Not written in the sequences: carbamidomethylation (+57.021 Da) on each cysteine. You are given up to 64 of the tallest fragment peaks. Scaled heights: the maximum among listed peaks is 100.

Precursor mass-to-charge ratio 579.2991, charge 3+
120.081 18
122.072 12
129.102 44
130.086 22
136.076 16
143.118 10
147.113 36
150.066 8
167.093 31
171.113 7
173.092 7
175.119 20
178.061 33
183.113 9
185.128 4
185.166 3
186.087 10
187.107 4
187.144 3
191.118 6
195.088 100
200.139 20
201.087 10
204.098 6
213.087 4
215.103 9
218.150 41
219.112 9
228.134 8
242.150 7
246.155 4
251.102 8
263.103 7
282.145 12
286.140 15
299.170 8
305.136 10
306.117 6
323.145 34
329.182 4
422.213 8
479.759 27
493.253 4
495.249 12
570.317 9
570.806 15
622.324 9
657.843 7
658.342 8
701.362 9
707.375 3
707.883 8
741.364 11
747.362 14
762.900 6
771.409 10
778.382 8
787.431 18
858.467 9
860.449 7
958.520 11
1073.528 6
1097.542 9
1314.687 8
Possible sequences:
1) GHQVAGIDTRPWAEAK (firm, 99%)
Modified residues: none
Chemical formula: C76H118N24O23
Precursor mass error: -2.7 ppm
Backbone bonds with an ion: 9 of 15
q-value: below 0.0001
Source protein: NAD-dependent epimerase/dehydratase domain-containing protein (MXAN_1595, Q1DBX6)
Residues: 24-39
Organism: Myxococcus xanthus
Observed mass: 1734.875 Da
Explained peaks: 129.102 y(1)-H2O, 130.086 y(1)-NH3, 143.118 internal-VA-CO, 147.113 y(1), 167.093 a(2), 171.113 internal-VA, 173.092 internal-AE-CO, 195.088 b(2), 200.139 y(2)-H2O, 201.087 internal-AE, 218.150 y(2), 228.134 internal-QV, 242.150 internal-AGI, 286.140 internal-GID, 299.170 internal-QVA, 305.136 b(3)-H2O, 306.117 b(3)-NH3, 323.145 b(3), 329.182 y(3)-H2O, 422.213 b(4), 479.759 y(8)++, 493.253 b(5), 622.324 y(11)++, 657.843 y(12)++, 658.342 y(12)++ isotope, 701.362 y(6), 707.375 y(13)++, 762.900 y(14)-NH3++, 771.409 y(14)++, 778.382 b(8), 958.520 y(8), 1073.528 y(9), 1314.687 y(12)

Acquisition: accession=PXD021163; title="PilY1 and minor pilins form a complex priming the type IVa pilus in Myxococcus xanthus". The biological source of the sample is Myxococcus xanthus DK 1622. Experimental condition: strain: DK1622 derivative. Protein cleavage by trypsin. Tandem mass spectra were obtained on Q Exactive.